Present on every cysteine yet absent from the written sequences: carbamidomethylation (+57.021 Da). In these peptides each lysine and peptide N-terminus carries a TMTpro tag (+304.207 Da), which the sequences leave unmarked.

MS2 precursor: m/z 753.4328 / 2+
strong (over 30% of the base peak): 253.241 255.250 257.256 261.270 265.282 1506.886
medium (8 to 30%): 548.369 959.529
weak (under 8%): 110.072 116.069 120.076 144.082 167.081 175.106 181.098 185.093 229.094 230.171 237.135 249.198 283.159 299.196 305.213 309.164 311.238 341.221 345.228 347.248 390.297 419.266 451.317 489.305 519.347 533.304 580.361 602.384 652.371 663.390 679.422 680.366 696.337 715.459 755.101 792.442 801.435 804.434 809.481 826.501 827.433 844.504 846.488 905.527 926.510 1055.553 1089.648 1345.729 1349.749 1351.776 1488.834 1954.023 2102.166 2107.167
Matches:
1. NNFFVEK | 0.90
Chemical formula: C58[13C]14H110N12[15N]4O18
Theoretical neutral mass: 1504.8535 Da
Precursor error: -1.6 ppm
Intensity explained: 5%
Cleavages seen: 5 of 6
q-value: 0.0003
Protein's organism: Cricetulus griseus
Observed mass: 1504.851 Da
Residues whose order the peaks leave open: N1-N2
Explained peaks: {"451.317": "y(1)", "580.361": "y(2)", "679.422": "y(3)", "826.501": "y(4)", "533.304": "b(2)", "680.366": "b(3)", "827.433": "b(4)", "926.510": "b(5)", "1055.553": "b(6)", "809.481": "y(4)-NH3", "652.371": "a(3)", "305.213": "intact tag"}

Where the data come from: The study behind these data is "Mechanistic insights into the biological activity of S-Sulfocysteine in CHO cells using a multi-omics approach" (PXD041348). Species: Cricetulus griseus. The sample: run type: fraction series; strain: CHO-K1 GS; material: cells; extract: tryptic peptides, high pH reversed-phase fraction; fraction: fraction 3. The sample was digested using trypsin. Data were collected on timsTOF Pro.